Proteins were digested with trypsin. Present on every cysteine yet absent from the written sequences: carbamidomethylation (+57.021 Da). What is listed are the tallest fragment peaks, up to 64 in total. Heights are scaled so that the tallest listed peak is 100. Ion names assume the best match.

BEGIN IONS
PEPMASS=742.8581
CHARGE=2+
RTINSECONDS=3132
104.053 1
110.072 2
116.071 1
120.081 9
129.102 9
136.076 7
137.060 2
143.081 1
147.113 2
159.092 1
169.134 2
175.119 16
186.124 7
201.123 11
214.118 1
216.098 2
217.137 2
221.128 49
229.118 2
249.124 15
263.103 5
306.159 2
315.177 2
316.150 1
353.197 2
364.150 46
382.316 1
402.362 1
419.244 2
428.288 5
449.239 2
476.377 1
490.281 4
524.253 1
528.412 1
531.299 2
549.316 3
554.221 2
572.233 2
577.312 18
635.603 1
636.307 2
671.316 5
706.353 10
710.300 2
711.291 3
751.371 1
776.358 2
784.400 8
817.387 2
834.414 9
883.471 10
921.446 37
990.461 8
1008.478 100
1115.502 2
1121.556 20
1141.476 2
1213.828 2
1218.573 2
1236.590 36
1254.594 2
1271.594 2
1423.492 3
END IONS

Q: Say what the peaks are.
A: y(9) = 1008.48, a(2) = 221.13, b(3) = 364.15, y(8) = 921.45, y(11) = 1236.59, y(10) = 1121.56, y(5) = 577.31, y(1) = 175.12, b(2) = 249.12, internal IS = 201.12, y(6) = 706.35, y(7) = 834.41, immonium F = 120.08, y(9)-H2O = 990.46, internal FD = 263.10, y(4) = 490.28, y(2) = 306.16, y(11)-H2O = 1218.57, y(3) = 419.24, y(7)-NH3 = 817.39, internal DI = 229.12, internal SQ = 216.10, internal DIS = 316.15, immonium M = 104.05

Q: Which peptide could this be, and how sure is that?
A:
1) TFDISSQESAIMR: secure

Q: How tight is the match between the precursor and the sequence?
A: Expected m/z 742.8561; deviation +2.7 ppm.